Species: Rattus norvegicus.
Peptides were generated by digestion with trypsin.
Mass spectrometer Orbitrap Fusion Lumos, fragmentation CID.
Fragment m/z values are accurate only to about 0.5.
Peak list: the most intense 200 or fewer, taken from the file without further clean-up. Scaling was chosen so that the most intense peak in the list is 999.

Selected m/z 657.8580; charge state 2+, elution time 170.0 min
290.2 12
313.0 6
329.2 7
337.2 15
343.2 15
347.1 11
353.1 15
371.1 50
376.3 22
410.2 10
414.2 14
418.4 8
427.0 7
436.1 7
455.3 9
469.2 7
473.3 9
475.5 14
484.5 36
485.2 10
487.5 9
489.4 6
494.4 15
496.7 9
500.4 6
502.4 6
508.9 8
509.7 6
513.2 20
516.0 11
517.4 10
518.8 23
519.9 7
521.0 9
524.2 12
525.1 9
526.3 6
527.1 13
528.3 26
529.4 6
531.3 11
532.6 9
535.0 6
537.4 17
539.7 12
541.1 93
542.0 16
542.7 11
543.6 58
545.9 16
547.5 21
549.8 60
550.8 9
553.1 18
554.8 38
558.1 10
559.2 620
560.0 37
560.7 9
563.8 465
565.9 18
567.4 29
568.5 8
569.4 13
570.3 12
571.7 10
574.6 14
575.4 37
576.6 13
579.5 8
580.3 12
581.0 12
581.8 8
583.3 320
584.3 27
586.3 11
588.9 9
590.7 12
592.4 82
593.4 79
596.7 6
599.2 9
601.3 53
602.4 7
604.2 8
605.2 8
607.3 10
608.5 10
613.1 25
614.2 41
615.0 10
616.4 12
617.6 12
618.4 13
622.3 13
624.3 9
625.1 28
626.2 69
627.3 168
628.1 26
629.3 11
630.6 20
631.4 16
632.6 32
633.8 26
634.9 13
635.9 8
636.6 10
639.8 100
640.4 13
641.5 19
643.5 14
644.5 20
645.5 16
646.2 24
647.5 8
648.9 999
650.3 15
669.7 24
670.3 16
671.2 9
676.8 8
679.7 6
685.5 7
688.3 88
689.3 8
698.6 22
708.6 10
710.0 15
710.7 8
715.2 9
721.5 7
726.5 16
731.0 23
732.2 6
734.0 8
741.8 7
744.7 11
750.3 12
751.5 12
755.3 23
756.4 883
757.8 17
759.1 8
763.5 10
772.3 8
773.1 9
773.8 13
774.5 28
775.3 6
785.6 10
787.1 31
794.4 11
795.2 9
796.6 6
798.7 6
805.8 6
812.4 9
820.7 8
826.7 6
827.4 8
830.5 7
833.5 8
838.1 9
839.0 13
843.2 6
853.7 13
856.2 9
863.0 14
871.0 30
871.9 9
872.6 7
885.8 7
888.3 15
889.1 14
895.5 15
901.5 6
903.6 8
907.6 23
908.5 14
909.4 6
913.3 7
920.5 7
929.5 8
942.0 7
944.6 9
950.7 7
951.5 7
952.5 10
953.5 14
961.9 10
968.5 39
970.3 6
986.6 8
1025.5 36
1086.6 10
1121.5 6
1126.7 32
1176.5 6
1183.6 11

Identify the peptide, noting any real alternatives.
[+229.1629]-ALNVEPDGTGL (0.99)

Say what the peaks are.
528.3 b3
529.4 b3 iso1
541.1 y6-H2O
542.0 y6-H2O iso1
559.2 y6
627.3 b4
628.1 b4 iso1
648.9 prec-H2O++
688.3 y7
689.3 y7 iso1
756.4 b5
968.5 b7
1025.5 b8
1126.7 b9